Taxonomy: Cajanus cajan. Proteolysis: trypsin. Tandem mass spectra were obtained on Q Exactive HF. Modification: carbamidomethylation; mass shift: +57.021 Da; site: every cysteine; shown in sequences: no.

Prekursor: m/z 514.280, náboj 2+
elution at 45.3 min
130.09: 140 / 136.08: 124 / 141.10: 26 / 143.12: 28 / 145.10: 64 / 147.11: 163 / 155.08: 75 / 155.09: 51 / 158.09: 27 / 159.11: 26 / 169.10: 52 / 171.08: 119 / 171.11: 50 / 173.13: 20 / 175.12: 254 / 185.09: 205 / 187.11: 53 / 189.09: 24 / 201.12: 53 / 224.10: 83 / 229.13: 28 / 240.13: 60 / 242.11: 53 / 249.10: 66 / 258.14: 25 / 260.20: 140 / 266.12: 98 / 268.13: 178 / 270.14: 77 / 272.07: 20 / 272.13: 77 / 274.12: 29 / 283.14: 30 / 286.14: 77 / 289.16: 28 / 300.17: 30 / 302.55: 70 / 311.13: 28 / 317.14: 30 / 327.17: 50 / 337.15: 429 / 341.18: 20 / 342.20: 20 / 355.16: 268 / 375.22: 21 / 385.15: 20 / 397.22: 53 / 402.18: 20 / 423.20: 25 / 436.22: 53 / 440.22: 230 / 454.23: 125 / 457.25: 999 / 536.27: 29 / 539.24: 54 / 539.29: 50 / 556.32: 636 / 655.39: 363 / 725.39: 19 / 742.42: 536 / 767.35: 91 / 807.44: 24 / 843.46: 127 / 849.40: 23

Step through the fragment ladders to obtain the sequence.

Charge 2+ and m/z 514.280 put the neutral mass of the precursor at 1026.545 Da.

y fragments, read from the C-terminus, starting with one water and one proton (19.018):
y1 175.12: +156.10 = R
y2 289.16: +114.04 = N
y4 457.25: +168.09 = a gap that may be A + P (this step gives no order)
y5 556.32: +99.07 = V
y6 655.39: +99.07 = V
y7 742.42: +87.03 = S
y8 843.46: +101.04 = T
The whole peptide (MH+) lies 184.09 above the last y ion, matching a gap that may be P + S (this step gives no order)

The b series is read from the N-terminus and starts from a proton (1.007):
b2 185.09: +184.08 = a gap that may be P + S (this step gives no order)
b3 286.14: +101.05 = T

That gives {184.08}TSVV{168.09}NR; these steps do not settle the rest.

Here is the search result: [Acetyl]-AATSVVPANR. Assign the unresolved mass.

The gap of 184.08 is [Acetyl]-AA, calculated 184.085.
The gap of 168.09 is PA, calculated 168.090.
Calculated mass 1026.546 Da; observed 1026.545 Da.

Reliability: 99%
Marked peaks: 175.12 (y_1+), 289.16 (y_2+), 457.25 (y_4+), 556.32 (y_5+), 655.39 (y_6+), 742.42 (y_7+), 843.46 (y_8+), 185.09 (b_2+), 286.14 (b_3+), 158.09 (y_1-NH3+), 272.13 (y_2-NH3+), 440.22 (y_4-NH3+), 539.29 (y_5-NH3+), 725.39 (y_7-NH3+), 268.13 (b_3-H2O+), 355.16 (b_4-H2O+), 454.23 (b_5-H2O+), 258.14 (a_3+), 141.10 (int(PA-CO)), 159.11 (int(SV-CO)), 169.10 (int(PA)), 171.08 (int(TS-H2O)), 187.11 (int(SV)), 189.09 (int(TS)), 283.14 (int(PAN))